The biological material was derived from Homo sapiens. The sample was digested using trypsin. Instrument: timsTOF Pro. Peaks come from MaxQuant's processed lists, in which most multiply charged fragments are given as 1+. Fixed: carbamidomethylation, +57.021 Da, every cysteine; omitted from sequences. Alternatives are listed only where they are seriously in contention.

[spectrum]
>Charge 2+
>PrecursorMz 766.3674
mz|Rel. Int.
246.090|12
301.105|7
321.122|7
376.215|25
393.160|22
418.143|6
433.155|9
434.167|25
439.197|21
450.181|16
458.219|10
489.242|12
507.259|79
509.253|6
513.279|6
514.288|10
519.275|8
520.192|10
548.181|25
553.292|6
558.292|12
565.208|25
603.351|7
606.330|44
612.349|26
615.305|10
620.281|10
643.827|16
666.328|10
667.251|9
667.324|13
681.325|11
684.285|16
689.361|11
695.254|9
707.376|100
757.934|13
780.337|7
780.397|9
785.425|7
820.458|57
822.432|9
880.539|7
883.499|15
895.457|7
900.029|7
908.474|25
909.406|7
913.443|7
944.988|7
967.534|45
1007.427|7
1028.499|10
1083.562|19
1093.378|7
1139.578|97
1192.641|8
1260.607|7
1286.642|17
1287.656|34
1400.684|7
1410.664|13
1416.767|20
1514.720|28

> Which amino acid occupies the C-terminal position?
That is lysine (K).

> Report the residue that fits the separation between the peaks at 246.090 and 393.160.
The peaks are 147.070 apart, matching phenylalanine (F) with residue mass 147.068.

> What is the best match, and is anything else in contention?
MNFGDFLTVMTQK (0.99)

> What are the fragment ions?
707.376 -> y_6, 1139.578 -> y_10, 507.259 -> y_4, 820.458 -> y_7, 967.534 -> y_8, 606.330 -> y_5, 548.181 -> b_5-NH3, 376.215 -> y_3, 565.208 -> b_5, 434.167 -> int NFGD, 393.160 -> b_3, 1286.642 -> y_11, 450.181 -> b_4, 643.827 -> y_11^2, 246.090 -> b_2, 489.242 -> y_4-H2O, 689.361 -> y_6-H2O, 695.254 -> b_6-NH3, 433.155 -> b_4-NH3, 1400.684 -> y_12

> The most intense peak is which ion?
m/z 707.376 is identified as y_6, representing the last 6 residues (TVMTQK), charge 1+.

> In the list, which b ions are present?
b2, b3, b4 and b5.